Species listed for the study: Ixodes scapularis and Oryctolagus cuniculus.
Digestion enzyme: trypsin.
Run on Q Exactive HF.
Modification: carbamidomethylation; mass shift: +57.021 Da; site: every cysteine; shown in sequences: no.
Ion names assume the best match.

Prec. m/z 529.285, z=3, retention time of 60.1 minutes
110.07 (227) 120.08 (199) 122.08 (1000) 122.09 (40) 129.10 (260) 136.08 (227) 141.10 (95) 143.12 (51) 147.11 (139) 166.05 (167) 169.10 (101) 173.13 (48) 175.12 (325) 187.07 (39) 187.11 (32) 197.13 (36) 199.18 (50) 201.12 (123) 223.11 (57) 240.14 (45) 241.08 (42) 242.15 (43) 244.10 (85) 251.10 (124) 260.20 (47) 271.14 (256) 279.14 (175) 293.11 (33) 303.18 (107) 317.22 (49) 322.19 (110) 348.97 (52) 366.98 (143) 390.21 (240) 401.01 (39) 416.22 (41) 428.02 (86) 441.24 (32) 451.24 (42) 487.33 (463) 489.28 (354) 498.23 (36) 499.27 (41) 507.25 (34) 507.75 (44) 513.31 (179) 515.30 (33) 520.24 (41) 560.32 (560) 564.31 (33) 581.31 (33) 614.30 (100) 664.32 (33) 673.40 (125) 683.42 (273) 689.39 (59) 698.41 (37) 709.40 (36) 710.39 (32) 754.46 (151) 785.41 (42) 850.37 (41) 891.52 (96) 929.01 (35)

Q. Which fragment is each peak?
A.
175.12 → y1
303.18 → y2
390.21 → y3
489.28 → y4
560.32 → y5
673.40 → y6
242.15 → b2
581.31 → b5-H2O

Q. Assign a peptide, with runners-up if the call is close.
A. QLQQTADQLAVSQR (prob. 99%)

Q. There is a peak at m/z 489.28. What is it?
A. The ion y4 gives the peak at m/z 489.28; it corresponds to the last 4 residues (VSQR), charge 1+.